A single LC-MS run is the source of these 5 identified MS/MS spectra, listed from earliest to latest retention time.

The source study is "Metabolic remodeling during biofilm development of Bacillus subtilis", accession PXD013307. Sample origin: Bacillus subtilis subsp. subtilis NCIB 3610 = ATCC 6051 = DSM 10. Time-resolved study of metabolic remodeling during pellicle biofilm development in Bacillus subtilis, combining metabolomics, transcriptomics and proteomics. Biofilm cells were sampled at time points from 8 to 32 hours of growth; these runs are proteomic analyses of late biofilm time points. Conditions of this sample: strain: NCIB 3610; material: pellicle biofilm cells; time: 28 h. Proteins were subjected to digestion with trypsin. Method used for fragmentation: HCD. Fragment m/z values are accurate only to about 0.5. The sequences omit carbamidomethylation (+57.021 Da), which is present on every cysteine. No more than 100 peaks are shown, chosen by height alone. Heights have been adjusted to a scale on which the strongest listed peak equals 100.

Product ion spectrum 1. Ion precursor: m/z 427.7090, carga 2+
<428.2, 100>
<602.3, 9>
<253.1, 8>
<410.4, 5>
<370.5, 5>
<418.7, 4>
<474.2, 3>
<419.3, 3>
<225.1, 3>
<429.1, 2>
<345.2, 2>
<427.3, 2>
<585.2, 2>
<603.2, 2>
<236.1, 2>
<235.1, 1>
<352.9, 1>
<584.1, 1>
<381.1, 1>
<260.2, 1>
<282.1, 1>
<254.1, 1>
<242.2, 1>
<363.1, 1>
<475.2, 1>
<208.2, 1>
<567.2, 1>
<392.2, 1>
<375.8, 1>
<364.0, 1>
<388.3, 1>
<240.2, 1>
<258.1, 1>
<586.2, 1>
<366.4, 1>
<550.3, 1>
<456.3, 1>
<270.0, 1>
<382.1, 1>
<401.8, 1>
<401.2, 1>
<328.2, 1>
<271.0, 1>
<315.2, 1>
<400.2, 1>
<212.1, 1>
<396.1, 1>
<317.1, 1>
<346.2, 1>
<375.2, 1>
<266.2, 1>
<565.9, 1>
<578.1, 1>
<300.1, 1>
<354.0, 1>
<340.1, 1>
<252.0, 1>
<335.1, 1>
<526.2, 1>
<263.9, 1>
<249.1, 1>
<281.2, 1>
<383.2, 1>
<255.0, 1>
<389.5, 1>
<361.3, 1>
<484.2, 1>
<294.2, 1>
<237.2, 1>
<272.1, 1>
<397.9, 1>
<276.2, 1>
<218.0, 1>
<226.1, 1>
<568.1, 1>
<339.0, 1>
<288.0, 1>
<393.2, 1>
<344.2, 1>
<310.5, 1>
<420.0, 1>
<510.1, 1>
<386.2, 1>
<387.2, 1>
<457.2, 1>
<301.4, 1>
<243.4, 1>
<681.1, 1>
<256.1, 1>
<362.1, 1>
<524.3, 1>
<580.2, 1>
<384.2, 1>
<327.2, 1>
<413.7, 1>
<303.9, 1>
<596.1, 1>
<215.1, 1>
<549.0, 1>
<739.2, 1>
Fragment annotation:
y3 +GIR	345.2
y4 +E	474.2
y5 +Q	602.3
y6(2+) +H	370.5
b2 +DH	253.1
b3 +Q	381.1
b4 +E	510.1
b5 +G	567.2
y5-17	585.2
b2-18	235.1
b3-18	363.1
a2	225.1
p-18(2+)	418.7
b3 M+1	382.1
y4 M+1	475.2
b5 M+1	568.1
y5-17 M+1	586.2
y5 M+1	603.2
Peptide: DHQEGIR
Conf.: very high
Bond coverage: 5 of 6 | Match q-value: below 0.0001

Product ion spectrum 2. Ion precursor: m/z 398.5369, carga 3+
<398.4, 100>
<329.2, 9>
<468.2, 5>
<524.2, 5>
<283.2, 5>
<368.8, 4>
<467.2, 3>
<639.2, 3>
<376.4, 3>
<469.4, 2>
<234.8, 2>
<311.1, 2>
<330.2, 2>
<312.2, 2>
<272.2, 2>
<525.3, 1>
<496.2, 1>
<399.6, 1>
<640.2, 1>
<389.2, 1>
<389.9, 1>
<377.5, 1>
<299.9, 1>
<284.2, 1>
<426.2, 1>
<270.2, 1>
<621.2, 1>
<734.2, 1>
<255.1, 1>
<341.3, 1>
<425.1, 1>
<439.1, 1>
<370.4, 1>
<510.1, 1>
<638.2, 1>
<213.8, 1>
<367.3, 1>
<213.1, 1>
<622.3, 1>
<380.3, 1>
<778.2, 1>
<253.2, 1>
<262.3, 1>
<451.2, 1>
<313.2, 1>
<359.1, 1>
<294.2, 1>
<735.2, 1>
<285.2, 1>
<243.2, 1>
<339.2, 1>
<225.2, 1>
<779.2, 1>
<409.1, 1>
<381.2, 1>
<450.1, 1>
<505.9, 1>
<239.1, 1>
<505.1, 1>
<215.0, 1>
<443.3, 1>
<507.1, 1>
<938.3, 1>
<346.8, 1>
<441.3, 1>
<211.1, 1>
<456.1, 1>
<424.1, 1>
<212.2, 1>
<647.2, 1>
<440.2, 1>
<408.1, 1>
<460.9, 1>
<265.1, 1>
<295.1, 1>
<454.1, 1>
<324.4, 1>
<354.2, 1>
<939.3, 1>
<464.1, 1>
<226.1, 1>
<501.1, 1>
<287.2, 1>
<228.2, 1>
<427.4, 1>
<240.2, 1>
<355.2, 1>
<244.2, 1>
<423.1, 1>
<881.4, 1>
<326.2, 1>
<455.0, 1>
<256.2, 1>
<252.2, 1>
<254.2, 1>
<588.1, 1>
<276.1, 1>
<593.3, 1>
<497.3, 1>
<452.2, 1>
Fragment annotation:
y3 +FDK	409.1
y6 +SHT	734.2
y7 +F	881.4
b9(2+)	467.2
b10(2+) +D	524.2
y9-18(2+)	496.2
y6 M+1	735.2
Peptide: LAAGFSHTFDK
Conf.: very high
Bond coverage: 5 of 10 | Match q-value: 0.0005

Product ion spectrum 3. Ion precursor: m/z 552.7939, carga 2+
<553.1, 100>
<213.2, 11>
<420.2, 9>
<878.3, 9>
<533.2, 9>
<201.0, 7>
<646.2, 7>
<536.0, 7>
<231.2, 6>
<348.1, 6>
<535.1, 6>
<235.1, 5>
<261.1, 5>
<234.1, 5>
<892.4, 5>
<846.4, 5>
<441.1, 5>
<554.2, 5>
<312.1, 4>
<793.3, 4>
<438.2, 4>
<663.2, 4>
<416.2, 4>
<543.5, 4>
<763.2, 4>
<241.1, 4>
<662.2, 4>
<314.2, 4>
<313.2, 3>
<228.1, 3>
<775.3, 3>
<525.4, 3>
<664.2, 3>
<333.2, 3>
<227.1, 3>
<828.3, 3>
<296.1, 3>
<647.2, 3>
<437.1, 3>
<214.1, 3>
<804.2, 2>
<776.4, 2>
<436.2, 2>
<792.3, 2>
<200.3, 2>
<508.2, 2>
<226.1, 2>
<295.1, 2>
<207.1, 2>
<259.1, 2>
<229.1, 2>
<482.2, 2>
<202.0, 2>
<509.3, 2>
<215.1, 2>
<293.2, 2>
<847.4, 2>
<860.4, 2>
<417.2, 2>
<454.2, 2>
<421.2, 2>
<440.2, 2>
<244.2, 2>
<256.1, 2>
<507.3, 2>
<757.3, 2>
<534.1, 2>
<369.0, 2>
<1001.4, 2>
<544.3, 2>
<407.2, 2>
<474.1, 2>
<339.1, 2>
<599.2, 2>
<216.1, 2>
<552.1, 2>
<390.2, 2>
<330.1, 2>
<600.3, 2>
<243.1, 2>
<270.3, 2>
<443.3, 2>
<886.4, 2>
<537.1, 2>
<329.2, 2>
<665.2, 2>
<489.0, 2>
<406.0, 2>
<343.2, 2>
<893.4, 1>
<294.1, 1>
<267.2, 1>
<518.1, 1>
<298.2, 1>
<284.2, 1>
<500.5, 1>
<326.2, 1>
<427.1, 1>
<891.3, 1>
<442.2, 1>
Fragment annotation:
y2 +SK	234.1
y3 +V	333.2
y4 +S	420.2
y5 +I	533.2
y6 +I	646.2
y7 +E	775.3
y8 +A	846.4
b2 +EE	259.1
b3 +A	330.1
y7-18	757.3
p-18(2+)	543.5
y4 M+1	421.2
y5 M+1	534.1
y6 M+1	647.2
y8 M+1	847.4
Peptide: EEAEIISVSK
Conf.: very high
Bond coverage: 7 of 9 | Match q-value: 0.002

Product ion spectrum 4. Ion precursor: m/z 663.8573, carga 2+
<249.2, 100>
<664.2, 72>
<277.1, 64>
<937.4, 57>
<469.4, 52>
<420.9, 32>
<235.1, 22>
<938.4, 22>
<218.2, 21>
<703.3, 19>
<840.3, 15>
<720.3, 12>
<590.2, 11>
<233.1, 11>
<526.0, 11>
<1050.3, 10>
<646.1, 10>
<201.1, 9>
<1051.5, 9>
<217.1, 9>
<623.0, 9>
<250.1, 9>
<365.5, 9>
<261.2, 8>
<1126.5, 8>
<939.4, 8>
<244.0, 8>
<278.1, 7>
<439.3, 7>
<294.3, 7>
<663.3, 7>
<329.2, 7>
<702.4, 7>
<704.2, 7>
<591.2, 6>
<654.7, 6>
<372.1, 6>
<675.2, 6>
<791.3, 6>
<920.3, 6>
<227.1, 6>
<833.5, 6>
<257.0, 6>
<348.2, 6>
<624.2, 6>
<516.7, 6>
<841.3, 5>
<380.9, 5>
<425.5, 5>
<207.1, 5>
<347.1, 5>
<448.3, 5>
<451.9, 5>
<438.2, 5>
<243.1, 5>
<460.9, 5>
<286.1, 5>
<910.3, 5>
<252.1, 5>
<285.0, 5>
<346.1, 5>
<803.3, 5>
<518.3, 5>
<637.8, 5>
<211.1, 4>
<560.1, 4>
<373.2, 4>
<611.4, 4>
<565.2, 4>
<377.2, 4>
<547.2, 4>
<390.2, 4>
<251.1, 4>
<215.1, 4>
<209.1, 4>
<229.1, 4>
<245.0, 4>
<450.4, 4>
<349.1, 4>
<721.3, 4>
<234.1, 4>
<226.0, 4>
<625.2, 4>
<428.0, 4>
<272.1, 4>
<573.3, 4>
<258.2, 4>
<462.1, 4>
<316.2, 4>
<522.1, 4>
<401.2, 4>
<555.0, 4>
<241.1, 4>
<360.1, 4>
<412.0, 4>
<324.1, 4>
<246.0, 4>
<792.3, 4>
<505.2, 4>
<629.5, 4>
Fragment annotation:
y2 +AK	218.2
y3 +E	347.1
y5 +NE	590.2
y6 +L	703.3
y7 +H	840.3
y7(2+)	420.9
y8 +P	937.4
y8(2+)	469.4
y9 +L	1050.3
y9(2+)	526.0
b2 +YI	277.1
b3 +L	390.2
y2-17	201.1
b3-18	372.1
a2	249.2
y6 M+1	704.2
y7 M+1	841.3
y8 M+1	938.4
Peptide: YILPHLNEEAK
Conf.: very high
Bond coverage: 7 of 10 | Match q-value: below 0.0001

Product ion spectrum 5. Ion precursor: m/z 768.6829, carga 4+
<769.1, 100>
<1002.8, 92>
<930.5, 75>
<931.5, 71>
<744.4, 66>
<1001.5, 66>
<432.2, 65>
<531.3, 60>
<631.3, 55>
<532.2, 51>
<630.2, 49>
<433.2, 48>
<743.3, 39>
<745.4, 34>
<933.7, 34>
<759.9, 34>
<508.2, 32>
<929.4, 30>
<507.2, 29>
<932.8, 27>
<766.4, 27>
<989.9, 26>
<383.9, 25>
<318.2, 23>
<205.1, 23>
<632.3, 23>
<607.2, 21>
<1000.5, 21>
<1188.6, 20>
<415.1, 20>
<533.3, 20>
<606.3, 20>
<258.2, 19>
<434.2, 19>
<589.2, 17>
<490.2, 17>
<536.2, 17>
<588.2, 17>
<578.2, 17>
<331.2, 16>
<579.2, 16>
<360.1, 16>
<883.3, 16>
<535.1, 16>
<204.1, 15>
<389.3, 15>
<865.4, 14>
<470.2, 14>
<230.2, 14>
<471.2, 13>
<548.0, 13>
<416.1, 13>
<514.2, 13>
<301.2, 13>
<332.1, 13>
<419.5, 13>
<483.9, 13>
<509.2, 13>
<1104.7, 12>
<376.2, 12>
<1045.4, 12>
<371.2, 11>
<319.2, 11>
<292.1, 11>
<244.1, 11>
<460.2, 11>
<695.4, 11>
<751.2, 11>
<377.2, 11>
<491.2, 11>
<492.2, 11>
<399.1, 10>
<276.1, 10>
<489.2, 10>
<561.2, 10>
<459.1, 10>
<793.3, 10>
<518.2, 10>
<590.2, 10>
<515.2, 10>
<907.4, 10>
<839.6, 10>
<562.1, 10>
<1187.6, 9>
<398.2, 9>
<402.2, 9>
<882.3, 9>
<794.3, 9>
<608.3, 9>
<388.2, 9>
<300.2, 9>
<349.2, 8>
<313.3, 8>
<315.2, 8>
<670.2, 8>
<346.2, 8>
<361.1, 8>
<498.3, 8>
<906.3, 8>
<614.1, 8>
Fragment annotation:
y2 +EK	276.1
y3 +I	389.3
y6 +ELL	744.4
b6	695.4
b7 +A	766.4
b7(2+)	383.9
b8 +V	865.4
b9(2+) +T	483.9
b10(2+) +Q	548.0
y6 M+1	745.4
Peptide: KRPSLIAVTQLTSTSEQIMKDELLIEK
Conf.: very high
Bond coverage: 8 of 26 | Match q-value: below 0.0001